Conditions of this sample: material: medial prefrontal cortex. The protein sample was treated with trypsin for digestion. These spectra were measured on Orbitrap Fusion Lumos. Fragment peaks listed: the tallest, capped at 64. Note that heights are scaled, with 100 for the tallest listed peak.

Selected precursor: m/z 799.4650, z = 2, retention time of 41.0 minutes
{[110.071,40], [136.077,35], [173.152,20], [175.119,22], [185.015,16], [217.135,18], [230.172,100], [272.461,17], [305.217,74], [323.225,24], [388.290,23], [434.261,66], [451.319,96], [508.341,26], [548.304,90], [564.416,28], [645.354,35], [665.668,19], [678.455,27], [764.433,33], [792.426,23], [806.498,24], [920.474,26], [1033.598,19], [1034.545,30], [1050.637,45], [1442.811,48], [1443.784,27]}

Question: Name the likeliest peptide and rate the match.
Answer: (+304.21)-ENPFQNLK(+304.21)
Confidence: 99%

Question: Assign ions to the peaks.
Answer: y1 (451.32) | b2 (548.30) | tag ion (305.22) | b1 (434.26) | y6 (1050.64) | b3 (645.35) | a4 (764.43) | b6 (1034.55) | y2 (564.42) | y3 (678.46) | b5 (920.47) | y4 (806.50) | b4 (792.43) | y6-NH3 (1033.60)

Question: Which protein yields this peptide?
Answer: TP53-binding protein 1 (Tp53bp1, P70399), residues 1863 to 1870 (shared; other genes: 1).

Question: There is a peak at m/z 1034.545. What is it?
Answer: Ion b6 is the peak at m/z 1034.545: the first 6 residues (ENPFQN), charge 1+.

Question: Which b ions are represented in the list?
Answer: b1, b2, b3, b4, b5 and b6.